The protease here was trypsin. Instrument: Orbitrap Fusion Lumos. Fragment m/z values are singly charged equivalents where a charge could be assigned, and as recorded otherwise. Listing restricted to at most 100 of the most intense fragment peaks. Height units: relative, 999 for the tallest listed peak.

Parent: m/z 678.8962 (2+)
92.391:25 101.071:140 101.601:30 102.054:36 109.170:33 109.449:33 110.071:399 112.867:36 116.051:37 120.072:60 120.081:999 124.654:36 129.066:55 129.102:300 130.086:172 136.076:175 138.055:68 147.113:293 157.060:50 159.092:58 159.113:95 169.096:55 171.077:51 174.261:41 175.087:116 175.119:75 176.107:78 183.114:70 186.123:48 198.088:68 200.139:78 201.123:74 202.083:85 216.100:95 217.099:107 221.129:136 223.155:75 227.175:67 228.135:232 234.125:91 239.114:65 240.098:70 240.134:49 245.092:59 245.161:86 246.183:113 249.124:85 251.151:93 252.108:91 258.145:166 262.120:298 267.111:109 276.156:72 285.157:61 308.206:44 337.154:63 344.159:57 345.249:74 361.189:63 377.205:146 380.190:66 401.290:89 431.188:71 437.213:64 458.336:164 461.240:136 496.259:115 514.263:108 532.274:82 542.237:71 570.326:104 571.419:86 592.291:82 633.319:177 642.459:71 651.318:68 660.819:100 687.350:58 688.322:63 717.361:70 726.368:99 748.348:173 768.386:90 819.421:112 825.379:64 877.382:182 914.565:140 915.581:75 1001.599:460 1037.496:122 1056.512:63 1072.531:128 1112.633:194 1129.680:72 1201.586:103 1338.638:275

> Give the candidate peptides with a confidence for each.
AGVQSGTNALLVVK - 99%

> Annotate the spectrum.
101.07 = a2, 129.07 = b2, 129.10 = y1-H2O, 130.09 = y1-NH3, 147.11 = y1, 200.14 = a3, 228.14 = b3, 246.18 = y2, 285.16 = internal GVQ, 344.16 = internal GTNA, 345.25 = y3, 458.34 = y4, 571.42 = y5, 642.46 = y6, 914.57 = y9, 1001.60 = y10, 1112.63 = y11-NH3

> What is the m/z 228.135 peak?
That's b3 at m/z 228.135, in other words the first 3 residues (AGV), charge 1+.

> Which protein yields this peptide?
RNA polymerase II-associated factor 1 homolog (PAF1, Q8N7H5), residues 339 to 352.